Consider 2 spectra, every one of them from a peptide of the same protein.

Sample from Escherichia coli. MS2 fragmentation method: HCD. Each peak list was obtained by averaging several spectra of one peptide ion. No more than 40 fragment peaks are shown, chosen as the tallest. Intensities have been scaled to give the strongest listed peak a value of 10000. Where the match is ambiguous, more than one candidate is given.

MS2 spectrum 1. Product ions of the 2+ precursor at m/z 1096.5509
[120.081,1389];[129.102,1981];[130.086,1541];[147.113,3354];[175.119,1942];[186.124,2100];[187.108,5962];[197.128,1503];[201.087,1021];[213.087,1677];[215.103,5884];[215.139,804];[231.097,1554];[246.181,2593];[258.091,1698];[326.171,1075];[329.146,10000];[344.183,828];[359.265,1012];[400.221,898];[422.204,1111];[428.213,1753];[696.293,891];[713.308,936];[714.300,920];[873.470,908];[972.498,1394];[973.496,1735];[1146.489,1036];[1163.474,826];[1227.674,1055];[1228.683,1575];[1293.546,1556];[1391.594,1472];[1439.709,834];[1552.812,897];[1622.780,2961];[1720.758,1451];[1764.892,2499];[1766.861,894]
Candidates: {"DVNVPDIGSDEVEVTEILVK and a sodium ion in place of a proton (+21.982 Da), position not fixed by the fragments": 0.99}
Matched peaks:
[120.081,1389] "unknown";[129.102,1981] "y1-H2O";[130.086,1541] "y1-NH3";[147.113,3354] "y1";[175.119,1942] "unknown";[186.124,2100] "unknown";[187.108,5962] "a2";[197.128,1503] "VP internal";[201.087,1021] "unknown";[213.087,1677] "PD internal";[215.103,5884] "b2";[215.139,804] "unknown";[231.097,1554] "TE internal";[246.181,2593] "y2";[258.091,1698] "unknown";[326.171,1075] "PDI internal";[329.146,10000] "b3";[344.183,828] "TEI internal";[359.265,1012] "y3";[400.221,898] "a4";[422.204,1111] "unknown";[428.213,1753] "b4";[696.293,891] "unknown";[713.308,936] "unknown";[714.300,920] "unknown";[873.470,908] "unknown";[972.498,1394] "unknown";[973.496,1735] "unknown";[1146.489,1036] "unknown";[1163.474,826] "b11";[1227.674,1055] "unknown";[1228.683,1575] "unknown";[1293.546,1556] "unknown";[1391.594,1472] "b13";[1439.709,834] "unknown";[1552.812,897] "y14";[1622.780,2961] "unknown";[1720.758,1451] "b16";[1764.892,2499] "y16";[1766.861,894] "unknown"

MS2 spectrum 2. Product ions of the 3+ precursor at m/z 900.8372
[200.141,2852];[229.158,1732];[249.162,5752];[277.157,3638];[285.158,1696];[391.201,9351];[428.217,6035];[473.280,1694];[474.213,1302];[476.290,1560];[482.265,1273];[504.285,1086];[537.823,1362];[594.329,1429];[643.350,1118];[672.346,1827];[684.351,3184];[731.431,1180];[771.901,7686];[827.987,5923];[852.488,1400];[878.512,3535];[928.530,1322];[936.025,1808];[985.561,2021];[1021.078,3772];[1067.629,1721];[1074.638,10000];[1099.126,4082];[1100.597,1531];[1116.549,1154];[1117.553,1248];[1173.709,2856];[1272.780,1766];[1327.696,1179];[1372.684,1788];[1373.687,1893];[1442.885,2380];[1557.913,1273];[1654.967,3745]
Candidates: {"YINIGVAVDTPN[Deamidated]GLVVPVFKDVNKK": 0.99}
Matched peaks:
[200.141,2852] "unknown";[229.158,1732] "unknown";[249.162,5752] "a2";[277.157,3638] "b2";[285.158,1696] "NIG internal";[391.201,9351] "b3";[428.217,6035] "unknown";[473.280,1694] "unknown";[474.213,1302] "unknown";[476.290,1560] "a4";[482.265,1273] "PN[Deamidated]GLV internal";[504.285,1086] "b4";[537.823,1362] "y9++";[594.329,1429] "unknown";[643.350,1118] "b6-NH3";[672.346,1827] "unknown";[684.351,3184] "unknown";[731.431,1180] "unknown";[771.901,7686] "unknown";[827.987,5923] "y15++";[852.488,1400] "unknown";[878.512,3535] "y7";[928.530,1322] "unknown";[936.025,1808] "y17++";[985.561,2021] "y18++";[1021.078,3772] "y19++";[1067.629,1721] "unknown";[1074.638,10000] "y9";[1099.126,4082] "y21++";[1100.597,1531] "unknown";[1116.549,1154] "unknown";[1117.553,1248] "unknown";[1173.709,2856] "y10";[1272.780,1766] "y11";[1327.696,1179] "unknown";[1372.684,1788] "unknown";[1373.687,1893] "unknown";[1442.885,2380] "y13";[1557.913,1273] "y14";[1654.967,3745] "y15"

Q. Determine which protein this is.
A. Dihydrolipoyllysine-residue acetyltransferase component of pyruvate dehydrogenase complex (aceF, P06959).

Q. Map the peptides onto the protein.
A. DVNVPDIGSDEVEVTEILVK (107-126), YINIGVAVDTPNGLVVPVFKDVNKK (493-517).

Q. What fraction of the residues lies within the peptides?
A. Of the 630 residues in the protein, the peptides cover 45, or 7%.